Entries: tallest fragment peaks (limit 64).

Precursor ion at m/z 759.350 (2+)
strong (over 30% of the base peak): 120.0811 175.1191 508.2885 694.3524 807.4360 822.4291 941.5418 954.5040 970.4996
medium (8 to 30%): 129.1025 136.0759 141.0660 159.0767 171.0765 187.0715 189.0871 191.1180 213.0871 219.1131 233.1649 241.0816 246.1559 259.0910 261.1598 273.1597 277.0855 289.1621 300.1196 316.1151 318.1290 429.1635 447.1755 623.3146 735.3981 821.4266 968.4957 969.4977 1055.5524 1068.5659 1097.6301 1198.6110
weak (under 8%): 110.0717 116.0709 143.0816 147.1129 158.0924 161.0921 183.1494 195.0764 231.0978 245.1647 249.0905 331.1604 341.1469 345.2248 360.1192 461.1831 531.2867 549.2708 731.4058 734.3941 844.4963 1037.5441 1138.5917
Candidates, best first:
1. GEEM[Oxidation]TFLADYVAR	high, 99%
Mods: oxidation on M4 | Chemical formula: C66H100N16O23S | Monoisotopic mass: 1516.6868 Da | Matched intensity: 38% | Backbone bonds with an ion: 11 of 12 | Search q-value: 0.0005 | Residues the ladder does not order: G1-E2
Fragment matches:
m/z 120.08: imm(F)
m/z 807.44: y7
m/z 694.35: y6
m/z 175.12: y1
m/z 508.29: y4
m/z 954.50: y8
m/z 1055.55: y9
m/z 187.07: b2
m/z 159.08: a2
m/z 623.31: y5
m/z 316.12: b3
m/z 246.16: y2
m/z 136.08: imm(Y)
m/z 1138.59: y10-CH4SO
m/z 158.09: y1-NH3
m/z 345.22: y3
m/z 1037.54: y9-H2O

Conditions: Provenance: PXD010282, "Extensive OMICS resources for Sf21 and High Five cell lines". The study covers Spodoptera frugiperda and Trichoplusia ni. Sample details: strain: Sf21; material: cells; extract: tryptic peptides, high pH reversed-phase prefractionated; method: MaxQuant Andromeda peak list, HCD FTMS. Enzyme used for proteolysis: trypsin. Processing: isotope clusters collapsed and converted to charge 1; other peaks left as measured.